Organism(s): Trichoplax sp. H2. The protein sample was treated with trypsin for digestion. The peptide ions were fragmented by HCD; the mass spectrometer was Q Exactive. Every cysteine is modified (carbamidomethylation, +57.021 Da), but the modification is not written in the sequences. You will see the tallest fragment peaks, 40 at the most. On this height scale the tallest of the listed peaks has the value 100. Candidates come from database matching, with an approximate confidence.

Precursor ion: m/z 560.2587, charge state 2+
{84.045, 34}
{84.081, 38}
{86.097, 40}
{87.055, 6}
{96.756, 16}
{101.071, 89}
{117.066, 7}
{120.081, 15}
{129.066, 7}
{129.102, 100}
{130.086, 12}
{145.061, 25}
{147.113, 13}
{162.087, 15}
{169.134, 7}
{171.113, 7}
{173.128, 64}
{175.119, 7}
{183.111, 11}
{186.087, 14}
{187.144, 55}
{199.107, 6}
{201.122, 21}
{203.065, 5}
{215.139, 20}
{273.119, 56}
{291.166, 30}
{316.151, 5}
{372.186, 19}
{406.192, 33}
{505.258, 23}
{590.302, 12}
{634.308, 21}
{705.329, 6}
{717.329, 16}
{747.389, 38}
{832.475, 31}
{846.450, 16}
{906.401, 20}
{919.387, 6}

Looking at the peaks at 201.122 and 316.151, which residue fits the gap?
The gap amounts to 115.029; the matching residue is aspartate (D) at residue mass 115.027.

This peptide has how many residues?
10 residues long.

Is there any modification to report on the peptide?
No reportable modification.

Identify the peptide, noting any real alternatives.
SLDSPDVCAR (high)

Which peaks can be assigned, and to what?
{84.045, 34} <n/a>
{84.081, 38} <n/a>
{86.097, 40} <Imm-L/I>
{87.055, 6} <n/a>
{96.756, 16} <n/a>
{101.071, 89} <n/a>
{117.066, 7} <n/a>
{120.081, 15} <n/a>
{129.066, 7} <n/a>
{129.102, 100} <n/a>
{130.086, 12} <n/a>
{145.061, 25} <n/a>
{147.113, 13} <n/a>
{162.087, 15} <n/a>
{169.134, 7} <n/a>
{171.113, 7} <n/a>
{173.128, 64} <a2>
{175.119, 7} <y1>
{183.111, 11} <b2-H2O>
{186.087, 14} <n/a>
{187.144, 55} <n/a>
{199.107, 6} <n/a>
{201.122, 21} <b2>
{203.065, 5} <n/a>
{215.139, 20} <n/a>
{273.119, 56} <n/a>
{291.166, 30} <n/a>
{316.151, 5} <b3>
{372.186, 19} <n/a>
{406.192, 33} <y3>
{505.258, 23} <y4>
{590.302, 12} <n/a>
{634.308, 21} <n/a>
{705.329, 6} <n/a>
{717.329, 16} <y6>
{747.389, 38} <n/a>
{832.475, 31} <n/a>
{846.450, 16} <n/a>
{906.401, 20} <n/a>
{919.387, 6} <y8>

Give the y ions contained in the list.
y1, y3, y4, y6 and y8.

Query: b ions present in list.
b2 and b3.

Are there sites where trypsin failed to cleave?
No missed sites.

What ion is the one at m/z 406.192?
The signal at m/z 406.192 corresponds to y3, namely the last 3 residues (CAR), charge 1+.